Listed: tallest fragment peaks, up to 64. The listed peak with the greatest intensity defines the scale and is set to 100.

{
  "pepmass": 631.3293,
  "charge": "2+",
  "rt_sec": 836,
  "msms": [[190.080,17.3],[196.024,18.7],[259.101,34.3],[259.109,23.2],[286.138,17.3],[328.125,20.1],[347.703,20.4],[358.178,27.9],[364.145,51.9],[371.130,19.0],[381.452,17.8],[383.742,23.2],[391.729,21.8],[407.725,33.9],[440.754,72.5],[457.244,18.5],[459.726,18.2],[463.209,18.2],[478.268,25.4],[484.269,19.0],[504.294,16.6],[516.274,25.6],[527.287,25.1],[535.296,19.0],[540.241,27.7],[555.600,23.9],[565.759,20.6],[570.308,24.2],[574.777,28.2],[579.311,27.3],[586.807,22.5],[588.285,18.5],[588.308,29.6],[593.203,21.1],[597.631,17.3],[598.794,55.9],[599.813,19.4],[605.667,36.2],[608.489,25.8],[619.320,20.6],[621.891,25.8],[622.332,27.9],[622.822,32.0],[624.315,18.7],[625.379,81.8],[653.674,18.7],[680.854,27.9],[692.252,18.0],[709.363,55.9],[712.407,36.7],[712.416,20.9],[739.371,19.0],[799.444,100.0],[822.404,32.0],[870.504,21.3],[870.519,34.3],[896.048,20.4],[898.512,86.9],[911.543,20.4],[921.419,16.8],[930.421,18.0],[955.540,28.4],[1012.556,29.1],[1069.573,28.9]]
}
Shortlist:
* RAIGGGLSSVGGGSS (prob. 99%)
Precursor mass error: +1.4 ppm
Explained intensity: 40%
Bond coverage: 8 of 14
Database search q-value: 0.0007
Protein: Keratin, type II cytoskeletal 6A (KRT6A, P02538)
Residues: 533-547
Taxon: Homo sapiens
Measured neutral mass: 1260.644 Da
Order not fixed by the main ion series: R1-I3, G4-L7
Labelled peaks: 364.145 [y5], 463.209 [y6], 921.419 [y12], 625.379 [b7], 712.407 [b8], 799.444 [b9], 898.512 [b10], 955.540 [b11], 478.268 [b11++], 1012.556 [b12], 1069.573 [b13], 535.296 [b13++], 347.703 [b8-H2O++], 440.754 [b10-H2O++], 870.519 [a10], 622.332 [precursor-H2O++], 622.822 [precursor-NH3++], 259.101 [GGGS internal]

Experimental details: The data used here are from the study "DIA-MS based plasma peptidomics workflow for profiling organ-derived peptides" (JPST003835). Organism of origin: Mus musculus. Sample conditions: material: plasma; extract: endogenous peptide extract. A protease was not used on the sample before the peptides were measured. Instrument for these spectra: timsTOF HT.